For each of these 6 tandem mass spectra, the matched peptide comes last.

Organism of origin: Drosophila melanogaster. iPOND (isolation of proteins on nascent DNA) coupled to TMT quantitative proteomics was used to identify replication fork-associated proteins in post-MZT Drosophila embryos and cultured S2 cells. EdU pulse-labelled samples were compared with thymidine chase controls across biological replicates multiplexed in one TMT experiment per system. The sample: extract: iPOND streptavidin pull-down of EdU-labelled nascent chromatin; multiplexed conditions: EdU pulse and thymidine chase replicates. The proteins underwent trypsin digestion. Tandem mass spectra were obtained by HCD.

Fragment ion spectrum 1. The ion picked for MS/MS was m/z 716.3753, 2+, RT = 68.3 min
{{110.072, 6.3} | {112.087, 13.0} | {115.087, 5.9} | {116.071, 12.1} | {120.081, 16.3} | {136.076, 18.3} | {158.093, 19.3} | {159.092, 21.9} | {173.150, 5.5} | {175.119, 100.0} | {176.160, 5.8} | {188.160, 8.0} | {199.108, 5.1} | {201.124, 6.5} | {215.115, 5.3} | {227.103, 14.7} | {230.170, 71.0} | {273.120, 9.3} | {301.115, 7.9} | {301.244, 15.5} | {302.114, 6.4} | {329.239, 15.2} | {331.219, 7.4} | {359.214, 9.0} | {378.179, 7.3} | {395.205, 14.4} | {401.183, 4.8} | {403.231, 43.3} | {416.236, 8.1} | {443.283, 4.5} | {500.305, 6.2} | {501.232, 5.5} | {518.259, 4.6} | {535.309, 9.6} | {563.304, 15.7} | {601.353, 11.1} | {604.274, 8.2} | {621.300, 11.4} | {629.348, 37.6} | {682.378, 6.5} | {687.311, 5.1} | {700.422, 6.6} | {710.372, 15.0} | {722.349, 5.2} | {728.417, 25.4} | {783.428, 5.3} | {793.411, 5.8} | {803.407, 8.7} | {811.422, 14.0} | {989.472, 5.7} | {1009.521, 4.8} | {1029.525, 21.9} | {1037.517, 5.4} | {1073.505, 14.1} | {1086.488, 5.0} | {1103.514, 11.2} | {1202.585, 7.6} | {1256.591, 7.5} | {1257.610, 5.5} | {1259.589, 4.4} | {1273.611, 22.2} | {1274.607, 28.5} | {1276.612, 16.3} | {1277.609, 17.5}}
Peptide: [TMT6plex]-VNGEVWDLDR, probability 0.99
PTMs: a TMT 6/10/11-plex tag on the N-terminus; Calculated mass: 1430.7357 Da
Fragment assignments:
112.087	immonium R-17
158.093	y(1)-17
159.092	immonium W
175.119	y(1)
230.170	cleaved tag
273.120	y(2)-17
301.115	internal NGE
301.244	a(1)
302.114	internal WD
329.239	b(1)
401.183	internal VWD
403.231	y(3)
443.283	b(2)
500.305	b(3)
501.232	y(4)-17
518.259	y(4)
601.353	a(4)
629.348	b(4)
687.311	y(5)-17
700.422	a(5)
728.417	b(5)
803.407	y(6)
989.472	y(8)
1029.525	b(7)
1086.488	y(9)-17
1103.514	y(9)

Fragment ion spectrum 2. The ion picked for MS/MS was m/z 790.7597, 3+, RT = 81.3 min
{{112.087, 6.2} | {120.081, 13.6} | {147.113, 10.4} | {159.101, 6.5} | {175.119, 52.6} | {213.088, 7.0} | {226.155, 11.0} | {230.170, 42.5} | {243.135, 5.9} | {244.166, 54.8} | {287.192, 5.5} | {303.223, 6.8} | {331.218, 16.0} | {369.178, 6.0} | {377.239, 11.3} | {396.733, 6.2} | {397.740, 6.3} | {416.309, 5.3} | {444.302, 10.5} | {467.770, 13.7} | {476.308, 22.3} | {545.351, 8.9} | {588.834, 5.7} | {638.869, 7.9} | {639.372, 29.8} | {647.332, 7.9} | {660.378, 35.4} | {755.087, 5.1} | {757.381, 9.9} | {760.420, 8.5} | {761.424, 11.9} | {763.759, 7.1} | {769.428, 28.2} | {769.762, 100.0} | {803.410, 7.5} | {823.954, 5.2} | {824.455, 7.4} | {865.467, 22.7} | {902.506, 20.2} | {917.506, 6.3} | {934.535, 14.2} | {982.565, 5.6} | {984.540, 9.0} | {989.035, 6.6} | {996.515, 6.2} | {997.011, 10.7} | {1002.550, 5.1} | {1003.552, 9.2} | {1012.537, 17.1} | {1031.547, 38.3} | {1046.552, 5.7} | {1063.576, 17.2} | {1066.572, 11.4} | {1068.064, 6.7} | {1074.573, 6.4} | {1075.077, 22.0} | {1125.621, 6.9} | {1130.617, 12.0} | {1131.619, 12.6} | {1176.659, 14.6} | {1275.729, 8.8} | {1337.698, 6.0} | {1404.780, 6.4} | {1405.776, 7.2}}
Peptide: [TMT6plex]-TLTDELEVIEGM[Oxidation]K[TMT6plex]FDR, probability 0.99
PTMs: a TMT 6/10/11-plex tag on the N-terminus, oxidation on M12 and a TMT 6/10/11-plex tag on K13; Calculated mass: 2369.2554 Da
Fragment assignments:
112.087	immonium R-17
120.081	immonium F
175.119	y(1)
230.170	cleaved tag
303.223	a(1)
331.218	b(1)
397.740	y(4)^2
416.309	a(2)
444.302	b(2)
545.351	b(3)
660.378	b(4)
769.428	precursor-64^3
902.506	b(6)
934.535	y(6)-64
1003.552	a(7)
1031.547	b(7)
1063.576	y(7)-64
1130.617	b(8)
1131.619	b(8)+i
1176.659	y(8)-64
1275.729	y(9)-64
1404.780	y(10)-64
1405.776	y(10)-64+i

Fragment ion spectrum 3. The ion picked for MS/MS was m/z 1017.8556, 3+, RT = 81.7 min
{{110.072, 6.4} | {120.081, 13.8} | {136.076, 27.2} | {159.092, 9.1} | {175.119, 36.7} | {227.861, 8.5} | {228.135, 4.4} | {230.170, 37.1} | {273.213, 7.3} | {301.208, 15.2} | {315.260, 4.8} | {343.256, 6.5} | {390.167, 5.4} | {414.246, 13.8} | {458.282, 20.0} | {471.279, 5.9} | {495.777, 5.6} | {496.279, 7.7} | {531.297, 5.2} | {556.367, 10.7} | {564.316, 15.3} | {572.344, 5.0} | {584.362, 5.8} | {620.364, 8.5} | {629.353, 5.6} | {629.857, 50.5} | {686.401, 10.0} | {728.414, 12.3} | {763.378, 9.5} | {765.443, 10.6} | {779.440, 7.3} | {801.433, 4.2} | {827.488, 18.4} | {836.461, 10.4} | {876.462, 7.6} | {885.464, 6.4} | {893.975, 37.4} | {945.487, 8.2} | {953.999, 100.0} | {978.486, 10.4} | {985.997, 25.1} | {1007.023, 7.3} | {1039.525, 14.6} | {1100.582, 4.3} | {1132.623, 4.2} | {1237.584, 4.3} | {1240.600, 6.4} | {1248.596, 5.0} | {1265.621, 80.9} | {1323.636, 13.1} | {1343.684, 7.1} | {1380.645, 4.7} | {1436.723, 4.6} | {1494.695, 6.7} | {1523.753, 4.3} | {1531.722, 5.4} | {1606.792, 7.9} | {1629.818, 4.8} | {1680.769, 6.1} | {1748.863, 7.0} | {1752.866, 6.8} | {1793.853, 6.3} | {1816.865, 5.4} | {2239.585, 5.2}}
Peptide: [TMT6plex]-IDQAK[TMT6plex]EDLWNDPEYLSLMQER, probability 0.99
PTMs: a TMT 6/10/11-plex tag on the N-terminus and a TMT 6/10/11-plex tag on K5; Calculated mass: 3050.5425 Da
Fragment assignments:
136.076	immonium Y
159.092	immonium W
175.119	y(1)
230.170	cleaved tag
315.260	a(1)
343.256	b(1)
390.167	internal PEY
458.282	b(2)
572.344	b(6)^2
629.857	b(7)^2
686.401	b(8)^2
763.378	y(6)
779.440	b(9)^2
836.461	b(10)^2
876.462	y(7)
885.464	b(11)-17^2
893.975	b(11)^2
1007.023	b(13)^2
1039.525	y(8)
1248.596	y(10)-17
1265.621	y(10)
1380.645	y(11)
1494.695	y(12)
1680.769	y(13)
1793.853	y(14)

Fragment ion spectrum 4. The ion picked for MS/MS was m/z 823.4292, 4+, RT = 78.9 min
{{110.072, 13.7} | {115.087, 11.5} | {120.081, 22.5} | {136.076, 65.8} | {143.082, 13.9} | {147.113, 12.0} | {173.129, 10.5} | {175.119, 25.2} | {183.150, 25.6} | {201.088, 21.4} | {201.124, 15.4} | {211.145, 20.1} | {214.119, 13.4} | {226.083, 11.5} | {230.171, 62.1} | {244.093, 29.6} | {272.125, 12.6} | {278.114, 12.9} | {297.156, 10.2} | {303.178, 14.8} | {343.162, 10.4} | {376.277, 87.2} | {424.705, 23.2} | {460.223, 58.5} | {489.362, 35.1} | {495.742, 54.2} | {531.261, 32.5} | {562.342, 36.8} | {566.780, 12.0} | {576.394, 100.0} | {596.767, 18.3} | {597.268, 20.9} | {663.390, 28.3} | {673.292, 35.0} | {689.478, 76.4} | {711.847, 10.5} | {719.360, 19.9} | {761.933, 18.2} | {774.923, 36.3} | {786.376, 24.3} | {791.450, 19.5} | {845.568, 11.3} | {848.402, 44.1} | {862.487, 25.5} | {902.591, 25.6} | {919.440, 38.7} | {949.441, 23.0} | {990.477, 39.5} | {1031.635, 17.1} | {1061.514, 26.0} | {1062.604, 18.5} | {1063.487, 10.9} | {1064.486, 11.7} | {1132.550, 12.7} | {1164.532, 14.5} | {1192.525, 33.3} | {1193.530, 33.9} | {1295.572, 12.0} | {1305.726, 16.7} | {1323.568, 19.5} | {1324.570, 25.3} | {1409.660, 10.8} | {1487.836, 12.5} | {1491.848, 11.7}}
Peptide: [TMT6plex]-SWSEEAAAAEAAGESPIVGSVSLAQTGEK[TMT6plex], probability 0.90
PTMs: a TMT 6/10/11-plex tag on the N-terminus and a TMT 6/10/11-plex tag on K29; Calculated mass: 3289.6720 Da
Fragment assignments:
214.119	internal AAA
230.171	cleaved tag
272.125	internal EAA
343.162	internal EAAA
376.277	y(1)
562.342	y(3)
663.390	y(4)
719.360	b(4)
791.450	y(5)
848.402	b(5)
862.487	y(6)
919.440	b(6)
990.477	b(7)
1061.514	b(8)
1062.604	y(8)
1132.550	b(9)
1305.726	y(11)

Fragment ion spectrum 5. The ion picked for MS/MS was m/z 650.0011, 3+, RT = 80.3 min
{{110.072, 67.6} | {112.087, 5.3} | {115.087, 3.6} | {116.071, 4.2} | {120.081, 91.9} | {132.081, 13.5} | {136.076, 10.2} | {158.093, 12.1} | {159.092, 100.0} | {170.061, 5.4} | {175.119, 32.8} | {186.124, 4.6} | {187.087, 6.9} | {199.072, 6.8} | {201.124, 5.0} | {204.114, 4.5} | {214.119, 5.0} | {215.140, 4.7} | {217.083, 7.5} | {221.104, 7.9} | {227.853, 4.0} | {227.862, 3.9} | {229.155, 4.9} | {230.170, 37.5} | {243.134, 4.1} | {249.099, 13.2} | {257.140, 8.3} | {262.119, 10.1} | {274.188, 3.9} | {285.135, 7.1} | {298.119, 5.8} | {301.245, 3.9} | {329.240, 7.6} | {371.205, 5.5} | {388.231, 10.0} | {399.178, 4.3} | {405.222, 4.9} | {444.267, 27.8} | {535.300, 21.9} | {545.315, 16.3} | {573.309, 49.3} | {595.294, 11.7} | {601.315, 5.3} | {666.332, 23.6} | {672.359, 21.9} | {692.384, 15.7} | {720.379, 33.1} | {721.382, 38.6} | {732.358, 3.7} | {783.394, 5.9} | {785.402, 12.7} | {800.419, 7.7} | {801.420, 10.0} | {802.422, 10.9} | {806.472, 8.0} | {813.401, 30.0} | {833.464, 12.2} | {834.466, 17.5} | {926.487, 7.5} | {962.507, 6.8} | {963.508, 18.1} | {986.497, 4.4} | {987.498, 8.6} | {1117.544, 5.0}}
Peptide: [TMT6plex]-VDEFLEWQHFNVR, probability 0.99
PTMs: a TMT 6/10/11-plex tag on the N-terminus; Calculated mass: 1946.9842 Da
Fragment assignments:
110.072	immonium H
112.087	immonium R-17
120.081	immonium F
158.093	y(1)-17
159.092	immonium W
175.119	y(1)
186.124	internal NV-28
214.119	internal NV
215.140	internal LE-28
230.170	cleaved tag
243.134	internal LE
257.140	internal HF-28
262.119	internal FN
274.188	y(2)
285.135	internal HF
301.245	a(1)
329.240	b(1)
371.205	y(3)-17
388.231	y(3)
399.178	internal HFN
444.267	b(2)
535.300	y(4)
545.315	a(3)
573.309	b(3)
672.359	y(5)
692.384	a(4)
720.379	b(4)
783.394	y(6)-17
800.419	y(6)
833.464	b(5)
962.507	b(6)
986.497	y(7)

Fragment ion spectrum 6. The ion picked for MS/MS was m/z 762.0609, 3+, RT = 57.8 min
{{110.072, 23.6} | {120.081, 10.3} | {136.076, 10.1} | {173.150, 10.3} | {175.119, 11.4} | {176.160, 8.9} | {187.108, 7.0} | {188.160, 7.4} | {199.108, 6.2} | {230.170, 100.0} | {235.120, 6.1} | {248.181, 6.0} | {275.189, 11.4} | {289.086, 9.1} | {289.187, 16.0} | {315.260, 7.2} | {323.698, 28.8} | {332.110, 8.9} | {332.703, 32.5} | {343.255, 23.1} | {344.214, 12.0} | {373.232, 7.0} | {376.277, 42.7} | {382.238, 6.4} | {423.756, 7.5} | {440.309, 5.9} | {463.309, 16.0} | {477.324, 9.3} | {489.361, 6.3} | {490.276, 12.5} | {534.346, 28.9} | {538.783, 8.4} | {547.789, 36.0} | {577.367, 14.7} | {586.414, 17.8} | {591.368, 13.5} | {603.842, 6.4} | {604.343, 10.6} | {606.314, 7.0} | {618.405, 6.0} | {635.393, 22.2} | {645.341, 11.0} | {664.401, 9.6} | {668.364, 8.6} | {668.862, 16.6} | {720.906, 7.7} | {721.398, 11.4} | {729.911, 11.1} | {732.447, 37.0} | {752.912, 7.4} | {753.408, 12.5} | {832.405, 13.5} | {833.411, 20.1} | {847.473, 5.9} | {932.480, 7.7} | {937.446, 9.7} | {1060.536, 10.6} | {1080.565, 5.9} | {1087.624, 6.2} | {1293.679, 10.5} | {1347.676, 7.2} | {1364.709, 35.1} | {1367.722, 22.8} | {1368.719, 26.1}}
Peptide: [TMT6plex]-LPHSVTDDVDEDPTGTK[TMT6plex], probability 0.99
PTMs: a TMT 6/10/11-plex tag on the N-terminus and a TMT 6/10/11-plex tag on K17; Calculated mass: 2283.1636 Da
Fragment assignments:
110.072	immonium H
187.108	internal SV
199.108	internal PT
230.170	cleaved tag
235.120	internal PH
289.187	b(3)^2
315.260	a(1)
323.698	b(4)-18^2
332.110	internal TDD
332.703	b(4)^2
343.255	b(1)
373.232	b(5)-18^2
376.277	y(1)
382.238	b(5)^2
423.756	b(6)-18^2
440.309	b(2)
477.324	y(2)
490.276	b(7)^2
534.346	y(3)
538.783	b(8)-18^2
547.789	b(8)^2
577.367	b(3)
635.393	y(4)
664.401	b(4)
732.447	y(5)
847.473	y(6)